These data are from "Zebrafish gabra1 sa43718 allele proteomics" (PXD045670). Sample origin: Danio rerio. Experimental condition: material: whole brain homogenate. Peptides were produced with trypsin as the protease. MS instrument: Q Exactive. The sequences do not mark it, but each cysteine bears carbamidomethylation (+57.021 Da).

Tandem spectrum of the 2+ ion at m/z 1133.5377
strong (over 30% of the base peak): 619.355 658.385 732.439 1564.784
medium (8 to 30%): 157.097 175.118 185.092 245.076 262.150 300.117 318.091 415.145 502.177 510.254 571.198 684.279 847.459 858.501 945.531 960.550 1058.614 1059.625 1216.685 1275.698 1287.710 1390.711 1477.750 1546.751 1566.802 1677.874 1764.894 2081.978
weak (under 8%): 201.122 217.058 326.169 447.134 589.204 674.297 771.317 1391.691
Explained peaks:
ion	m/z
y(1)	175.118
y(2)	262.150
y(5)	619.355
y(6)	732.439
y(7)	847.459
y(8)	960.550
y(9)	1059.625
y(11)	1275.698
y(12)	1390.711
y(13)	1477.750
y(14)	1564.784
y(15)	1677.874
y(16)	1764.894
y(19)	2081.978
b(2)	185.092
b(5)	502.177
b(6)	589.204
b(6)-H2O	571.198
b(7)-H2O	684.279
b(8)-H2O	771.317
a(2)	157.097
int. SL	201.122
int. PSD	300.117
int. SDD	318.091
int. DIP	326.169
int. PSDD	415.145
Best candidate: SPSDDSLSSDSEVLDIPFISR
Estimated probability: 99%
Lower-ranked matches: none close
Calculated monoisotopic mass: 2265.0649 Da
Matched intensity: 74%
Cleavages seen: 14 of 20
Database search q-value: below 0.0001
Species: Danio rerio
Order not shown by the fragments: S1-P2, S3-D5, S11-E12, P17-I19